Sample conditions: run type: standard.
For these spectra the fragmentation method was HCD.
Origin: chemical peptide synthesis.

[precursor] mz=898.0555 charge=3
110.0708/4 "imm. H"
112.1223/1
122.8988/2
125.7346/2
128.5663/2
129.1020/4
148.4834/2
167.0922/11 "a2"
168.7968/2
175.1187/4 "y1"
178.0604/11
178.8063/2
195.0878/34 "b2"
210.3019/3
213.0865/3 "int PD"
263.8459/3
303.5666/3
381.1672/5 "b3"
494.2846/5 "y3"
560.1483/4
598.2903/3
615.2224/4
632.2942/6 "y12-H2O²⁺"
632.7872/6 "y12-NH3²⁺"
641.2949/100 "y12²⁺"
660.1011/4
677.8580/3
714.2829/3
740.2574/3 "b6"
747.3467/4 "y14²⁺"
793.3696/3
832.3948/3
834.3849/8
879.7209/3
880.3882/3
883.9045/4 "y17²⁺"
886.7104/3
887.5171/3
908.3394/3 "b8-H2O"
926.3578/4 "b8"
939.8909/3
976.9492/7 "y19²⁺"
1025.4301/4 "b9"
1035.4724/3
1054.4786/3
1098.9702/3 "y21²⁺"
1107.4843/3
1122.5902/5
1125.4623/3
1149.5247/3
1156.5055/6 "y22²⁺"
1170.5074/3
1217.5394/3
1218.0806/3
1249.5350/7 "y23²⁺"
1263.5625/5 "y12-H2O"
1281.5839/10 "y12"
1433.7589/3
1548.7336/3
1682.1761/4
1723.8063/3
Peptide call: GHWDEDSVVSSPDPGSASESGDRYR
Assignment confidence: 0.90
Other contenders: none
Mods: none | Formula: C111H162N34O45 | Calculated mass: 2691.1433 Da | Intensity explained: 65% | Residues whose order the peaks leave open: G1-H2, E5-D6, S7-V8, P12-D13, P14-D22, R23-Y24